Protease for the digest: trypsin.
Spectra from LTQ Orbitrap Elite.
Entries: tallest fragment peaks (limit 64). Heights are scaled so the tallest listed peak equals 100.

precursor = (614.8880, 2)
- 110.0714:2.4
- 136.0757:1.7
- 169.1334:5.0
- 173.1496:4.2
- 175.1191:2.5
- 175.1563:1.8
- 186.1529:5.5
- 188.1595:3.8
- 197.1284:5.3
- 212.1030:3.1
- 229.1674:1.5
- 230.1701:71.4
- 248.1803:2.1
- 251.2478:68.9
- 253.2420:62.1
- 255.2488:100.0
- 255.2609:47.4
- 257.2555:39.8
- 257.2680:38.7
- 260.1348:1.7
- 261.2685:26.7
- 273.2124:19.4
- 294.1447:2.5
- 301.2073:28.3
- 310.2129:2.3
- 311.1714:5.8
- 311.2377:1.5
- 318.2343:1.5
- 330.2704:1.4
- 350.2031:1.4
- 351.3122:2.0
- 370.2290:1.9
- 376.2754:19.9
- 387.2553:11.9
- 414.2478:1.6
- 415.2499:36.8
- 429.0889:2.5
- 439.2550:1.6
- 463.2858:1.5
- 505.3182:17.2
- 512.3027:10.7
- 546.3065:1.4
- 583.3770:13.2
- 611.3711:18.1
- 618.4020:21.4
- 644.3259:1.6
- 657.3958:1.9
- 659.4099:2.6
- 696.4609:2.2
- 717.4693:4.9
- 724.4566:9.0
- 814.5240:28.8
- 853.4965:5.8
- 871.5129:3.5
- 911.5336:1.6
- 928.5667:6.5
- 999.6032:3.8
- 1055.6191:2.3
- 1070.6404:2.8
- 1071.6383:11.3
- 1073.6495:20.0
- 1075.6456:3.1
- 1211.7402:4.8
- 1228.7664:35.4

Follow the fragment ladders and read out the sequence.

Taking the precursor at m/z 614.8880 with its charge of 2+, we get a neutral mass of 1227.761 Da.

For the y series, read from the C-terminus and start from water plus a proton (19.018):
y1 376.2754: +357.2576 = K(+229.16)
y2 505.3182: +129.0428 = E
y3 618.4020: +113.0838 = L/I
y4 717.4693: +99.0673 = V
y5 814.5240: +97.0547 = P
y6 928.5667: +114.0427 = N
Step from the last y ion to MH+: 300.20 = A with the terminal +229.16

From the N-terminus, the b series, with one proton (1.007) as its origin:
b1 301.2073: +300.2000 = A with the terminal +229.16
b2 415.2499: +114.0426 = N
b3 512.3027: +97.0528 = P
b4 611.3711: +99.0684 = V
b5 724.4566: +113.0855 = L/I
b6 853.4965: +129.0399 = E
From the last b ion up to MH+ less water: 357.26 = K(+229.16)

The matched peptide reads (+229.16)-ANPVLEK(+229.16) and has a calculated mass of 1227.759 Da. Caveat: nothing in these steps tells L from I.

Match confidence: almost certain
Peak annotations: intact tag 230.17; a1 273.21; b1 301.21; int PVL 310.21; int NPV 311.17; y1 376.28; a2 387.26; b2 415.25; int PVLE 439.26; y2 505.32; b3 512.30; a4 583.38; b4 611.37; y3 618.40; a5 696.46; y4 717.47; b5 724.46; y5 814.52; b6 853.50; y6-NH3 911.53; y6 928.57; precursor 1228.77